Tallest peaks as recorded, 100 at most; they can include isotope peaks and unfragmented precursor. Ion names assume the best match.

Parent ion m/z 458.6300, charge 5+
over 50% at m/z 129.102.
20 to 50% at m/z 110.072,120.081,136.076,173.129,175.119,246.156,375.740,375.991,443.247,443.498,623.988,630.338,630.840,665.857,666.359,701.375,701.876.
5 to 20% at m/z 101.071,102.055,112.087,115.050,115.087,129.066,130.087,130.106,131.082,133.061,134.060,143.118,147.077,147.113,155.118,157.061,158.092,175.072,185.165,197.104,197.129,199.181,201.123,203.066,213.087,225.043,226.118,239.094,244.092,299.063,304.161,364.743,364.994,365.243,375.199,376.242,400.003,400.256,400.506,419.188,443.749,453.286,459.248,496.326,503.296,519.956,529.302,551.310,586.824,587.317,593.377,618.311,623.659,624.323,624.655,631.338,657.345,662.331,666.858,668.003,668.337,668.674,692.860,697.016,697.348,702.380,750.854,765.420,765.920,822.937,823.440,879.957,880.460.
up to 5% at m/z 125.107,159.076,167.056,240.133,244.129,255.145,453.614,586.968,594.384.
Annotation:
| m/z | ion |
|---|---|
| 101.071 | imm. Q |
| 102.055 | imm. E |
| 112.087 | imm. R-NH3 |
| 158.092 | y1-NH3+ |
| 173.129 | a2+ |
| 175.119 | y1+ |
| 201.123 | b2+ |
| 246.156 | y2+ |
| 375.199 | y3+ |
| 503.296 | y4+ |
| 551.310 | y9++ |
| 586.824 | y10++ |
| 630.338 | y11++ |
| 630.840 | y11++ 13C |
| 631.338 | y11++ 13C2 |
| 657.345 | y12-NH3++ |
| 665.857 | y12++ |
| 666.359 | y12++ 13C |
| 666.858 | y12++ 13C2 |
| 668.003 | y18+++ |
| 668.337 | y18+++ 13C |
| 668.674 | y18+++ 13C2 |
| 692.860 | y13-NH3++ |
| 697.016 | y19+++ |
| 697.348 | y19+++ 13C |
| 701.375 | y13++ |
| 701.876 | y13++ 13C |
| 702.380 | y13++ 13C2 |
| 765.420 | y14++ |
| 765.920 | y14++ 13C |
| 822.937 | y15++ |
| 823.440 | y15++ 13C |
| 879.957 | y16++ |
| 880.460 | y16++ 13C |
Sequences that fit: {"LSSDQNDKAASAAREELKEAR": "probable, 90%"}
PTMs: none | Molecular formula: C92H157N31O37 | Monoisotopic mass: 2288.1357 Da | Protein's organism: Homo sapiens | Precursor neutral mass: 2288.114 Da

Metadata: The sample analysed here came from Homo sapiens. Recorded for this sample: material: peripheral blood mononuclear cells; treatment: untreated control; extract: nuclear proteins; method: Q Exactive LC-MS/MS. Proteins were proteolysed with trypsin. These are HCD spectra.